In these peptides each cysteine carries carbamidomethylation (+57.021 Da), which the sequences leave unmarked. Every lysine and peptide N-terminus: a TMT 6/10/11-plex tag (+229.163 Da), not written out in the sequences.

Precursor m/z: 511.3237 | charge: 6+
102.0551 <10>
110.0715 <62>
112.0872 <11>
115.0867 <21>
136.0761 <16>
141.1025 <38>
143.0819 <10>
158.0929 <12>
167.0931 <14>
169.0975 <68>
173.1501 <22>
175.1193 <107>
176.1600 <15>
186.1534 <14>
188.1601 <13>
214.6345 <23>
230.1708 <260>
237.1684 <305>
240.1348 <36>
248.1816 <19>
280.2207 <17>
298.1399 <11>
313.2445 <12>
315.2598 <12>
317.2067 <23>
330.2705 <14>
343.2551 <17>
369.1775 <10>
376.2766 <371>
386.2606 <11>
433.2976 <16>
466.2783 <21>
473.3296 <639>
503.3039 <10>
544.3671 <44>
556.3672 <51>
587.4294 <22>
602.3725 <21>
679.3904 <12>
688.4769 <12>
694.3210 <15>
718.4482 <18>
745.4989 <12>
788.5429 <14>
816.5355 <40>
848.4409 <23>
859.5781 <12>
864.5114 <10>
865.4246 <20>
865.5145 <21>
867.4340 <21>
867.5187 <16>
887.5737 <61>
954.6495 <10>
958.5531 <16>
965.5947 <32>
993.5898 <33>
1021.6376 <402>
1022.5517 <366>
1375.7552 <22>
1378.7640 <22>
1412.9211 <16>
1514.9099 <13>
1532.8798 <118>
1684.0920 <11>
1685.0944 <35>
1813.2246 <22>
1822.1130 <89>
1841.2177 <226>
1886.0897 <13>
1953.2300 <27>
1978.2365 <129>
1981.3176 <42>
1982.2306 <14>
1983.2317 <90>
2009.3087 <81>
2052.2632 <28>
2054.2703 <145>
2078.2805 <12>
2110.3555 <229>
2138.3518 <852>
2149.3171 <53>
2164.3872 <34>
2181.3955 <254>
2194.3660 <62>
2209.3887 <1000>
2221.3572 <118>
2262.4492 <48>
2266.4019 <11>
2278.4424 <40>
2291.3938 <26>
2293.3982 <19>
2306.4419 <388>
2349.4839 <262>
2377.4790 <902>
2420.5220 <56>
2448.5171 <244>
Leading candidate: KTGAAPAKAKPAEAPAAAAPK
How sure: high
PTMs: only the fixed ones | Chemical formula: C125[13C]20H245N30[15N]5O35 | Monoisotopic mass: 3061.8990 Da | Precursor error: -0.2 ppm | Explained intensity: 75% | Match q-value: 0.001 | Protein match: Dihydrolipoyllysine-residue succinyltransferase component of 2-oxoglutarate dehydrogenase complex, mitochondrial (DLST, P36957) | Species: Homo sapiens | Observed mass: 3061.899 Da | Order not shown by the fragments: P6-K8, A9-K10, P11-A12
Fragment assignments: 102.06 imm. E, 115.09 int. AA-CO, 141.10 int. AP-CO, 143.08 int. AA, 169.10 int. AP, 230.17 cleaved tag, 237.17 y2²⁺, 240.13 int. AAP, 298.14 int. PAE, 369.18 int. PAEA, 376.28 y1, 473.33 y2, 544.37 y3, 587.43 b1, 688.48 b2, 745.50 b3, 788.54 a4, 816.54 b4, 859.58 a5, 887.57 b5, 954.65 int. PAKAK, 1021.64 prec³⁺, 1412.92 b8, 1813.22 a10, 1841.22 b10, 1981.32 a12, 2009.31 b12, 2110.36 a13, 2138.35 b13, 2181.40 a14, 2209.39 b14, 2278.44 a15, 2306.44 b15, 2349.48 a16, 2377.48 b16, 2420.52 a17, 2448.52 b17

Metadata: Organism(s): Homo sapiens. Sample details: strain: iPSC line with NKX2-1 GFP and SFTPC tdTomato reporters; material: iPSC-derived alveolar epithelial type 2 cells; genotype: doxycycline-inducible KRAS G12D in AAVS1; extract: whole proteome; tmt mix: doxycycline vs vehicle. Digest: trypsin. Instrument used: Q Exactive HF-X. Where isotope peaks gave a fragment's charge, it was converted to its singly charged m/z.